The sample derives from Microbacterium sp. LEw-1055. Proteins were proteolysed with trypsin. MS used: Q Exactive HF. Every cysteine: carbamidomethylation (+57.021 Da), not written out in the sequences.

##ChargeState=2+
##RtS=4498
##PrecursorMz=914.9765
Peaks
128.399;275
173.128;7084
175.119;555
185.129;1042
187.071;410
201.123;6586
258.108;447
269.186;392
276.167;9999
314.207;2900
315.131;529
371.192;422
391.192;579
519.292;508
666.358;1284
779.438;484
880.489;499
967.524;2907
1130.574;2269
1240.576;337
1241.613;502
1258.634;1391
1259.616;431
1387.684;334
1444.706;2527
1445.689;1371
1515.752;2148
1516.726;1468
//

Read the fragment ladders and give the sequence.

The precursor is at m/z 914.9765, its charge is 2+, and its neutral mass is 1827.938 Da.

y ions in order from the C-terminus, measured from water plus a proton (19.018):
y1 175.119: +156.101 = R
y2 276.167: +101.048 = T
y3 391.192: +115.025 = D
y4 519.292: +128.100 = K
y5 666.358: +147.066 = F
y6 779.438: +113.080 = L/I
y7 880.489: +101.051 = T
y8 967.524: +87.035 = S
y9 1130.574: +163.050 = Y
y10 1258.634: +128.060 = Q
y11 1387.684: +129.050 = E
y12 1444.706: +57.022 = G
y13 1515.752: +71.046 = A
The whole peptide (MH+) lies 313.19 above the last y ion, matching a gap, left open

With a proton (1.007) as the starting point, the b ladder from the N-terminus reads:
b2 201.123: +200.116 = a gap that fits L/I + S, or T + V (order open)
b3 314.207: +113.084 = L/I

Sequence with mass gaps: [gap 200.116]LAGEQYSTLFKDTR. I and L are not distinguished.

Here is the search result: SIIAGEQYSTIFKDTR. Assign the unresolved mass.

The gap of 200.116 is SI, calculated 200.116.
Total: 1827.937 Da calculated, 1827.938 Da from the precursor.

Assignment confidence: confident
Peak assignments:
173.128,a2
175.119,y1
185.129,internal-IA
187.071,internal-GE
201.123,b2
258.108,internal-EQ
276.167,y2
314.207,b3
315.131,internal-GEQ
371.192,internal-IAGE
391.192,y3
519.292,y4
666.358,y5
779.438,y6
880.489,y7
967.524,y8
1130.574,y9
1241.613,y10-NH3
1258.634,y10
1387.684,y11
1444.706,y12
1515.752,y13